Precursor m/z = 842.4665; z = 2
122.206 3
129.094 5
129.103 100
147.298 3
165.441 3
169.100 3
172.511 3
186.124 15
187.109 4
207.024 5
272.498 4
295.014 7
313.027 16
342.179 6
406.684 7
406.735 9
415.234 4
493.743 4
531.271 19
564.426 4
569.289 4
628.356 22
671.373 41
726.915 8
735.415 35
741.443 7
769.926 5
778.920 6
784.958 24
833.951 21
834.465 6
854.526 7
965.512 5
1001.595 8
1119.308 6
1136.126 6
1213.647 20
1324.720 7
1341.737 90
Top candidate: DVKPENFLIGRPGNK, 0.99
Mass error: +4.8 ppm; Bonds covered: 9 of 14; Source protein: Casein kinase I isoform gamma-3 (CSNK1G3, Q9Y6M4); Position in protein: 162-176; Neutral mass: 1682.918 Da; Residues the ladder does not order: P4-E5, G10-R11, P12-K15
Peak labels: 129.103: y1-H2O; 187.109: a2; 415.234: y4; 569.289: b5; 628.356: y6; 671.373: y12 2+; 726.915: y13-NH3 2+; 735.415: y13 2+; 741.443: y7; 784.958: y14 2+; 833.951: precursor-NH3 2+; 854.526: y8; 1001.595: y9; 1324.720: y12-NH3; 1341.737: y12

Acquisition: Source species: Homo sapiens. Digestion was done with trypsin. The technique used to fragment the peptides was HCD.